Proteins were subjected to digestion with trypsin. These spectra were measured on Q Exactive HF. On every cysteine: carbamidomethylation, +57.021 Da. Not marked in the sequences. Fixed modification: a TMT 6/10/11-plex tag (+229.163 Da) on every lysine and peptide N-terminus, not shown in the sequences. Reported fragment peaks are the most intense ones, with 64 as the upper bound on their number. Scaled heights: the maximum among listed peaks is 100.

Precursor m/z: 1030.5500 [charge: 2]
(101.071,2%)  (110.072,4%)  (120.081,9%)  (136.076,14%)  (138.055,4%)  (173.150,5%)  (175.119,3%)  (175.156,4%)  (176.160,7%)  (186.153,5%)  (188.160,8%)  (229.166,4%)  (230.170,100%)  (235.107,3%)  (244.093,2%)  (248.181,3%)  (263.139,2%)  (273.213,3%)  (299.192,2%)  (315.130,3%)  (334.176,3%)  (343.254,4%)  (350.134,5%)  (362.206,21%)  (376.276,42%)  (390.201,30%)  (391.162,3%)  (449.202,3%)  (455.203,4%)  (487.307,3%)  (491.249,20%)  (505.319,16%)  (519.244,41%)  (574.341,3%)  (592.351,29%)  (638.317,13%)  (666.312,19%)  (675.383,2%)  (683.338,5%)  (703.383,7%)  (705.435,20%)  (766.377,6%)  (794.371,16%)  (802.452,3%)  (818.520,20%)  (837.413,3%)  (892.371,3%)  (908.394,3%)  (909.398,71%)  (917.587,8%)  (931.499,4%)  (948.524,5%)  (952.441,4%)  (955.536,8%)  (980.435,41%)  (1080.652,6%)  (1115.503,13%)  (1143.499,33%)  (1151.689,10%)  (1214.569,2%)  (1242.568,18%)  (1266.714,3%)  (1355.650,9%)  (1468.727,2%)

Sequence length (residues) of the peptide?
Number of residues: 13.

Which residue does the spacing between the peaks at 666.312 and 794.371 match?
They sit 128.059 apart, and that matches glutamine (Q) (residue mass 128.059).

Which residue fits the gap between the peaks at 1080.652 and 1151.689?
The gap amounts to 71.037; the matching residue is alanine (A) at residue mass 71.037.

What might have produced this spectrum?
CEFQDAYVLLSEK
Estimated confidence: confident, 99%

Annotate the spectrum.
376.276 = y1+, 505.319 = y2+, 592.351 = y3+, 705.435 = y4+, 818.520 = y5+, 917.587 = y6+, 1080.652 = y7+, 1151.689 = y8+, 1266.714 = y9+, 390.201 = b1+, 519.244 = b2+, 666.312 = b3+, 794.371 = b4+, 909.398 = b5+, 980.435 = b6+, 1143.499 = b7+, 1242.568 = b8+, 1355.650 = b9+, 1468.727 = b10+, 487.307 = y2-H2O+, 574.341 = y3-H2O+, 892.371 = b5-NH3+, 362.206 = a1+, 491.249 = a2+, 638.317 = a3+, 766.377 = a4+, 952.441 = a6+, 1115.503 = a7+, 1214.569 = a8+, 235.107 = internal AY, 244.093 = internal QD, 263.139 = internal YV, 315.130 = internal QDA, 334.176 = internal AYV, 350.134 = internal DAY, 391.162 = internal FQD, 449.202 = internal DAYV, 101.071 = imm Q, 120.081 = imm F, 136.076 = imm Y, 230.170 = intact tag

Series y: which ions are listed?
y1, y2, y3, y4, y5, y6, y7, y8 and y9.

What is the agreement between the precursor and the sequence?
A theoretical m/z of 1030.5424 puts the error at +7.4 ppm.

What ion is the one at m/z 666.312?
Ion: b3+. m/z: 666.312. Corresponds to the first 3 residues (CEF), charge 1+.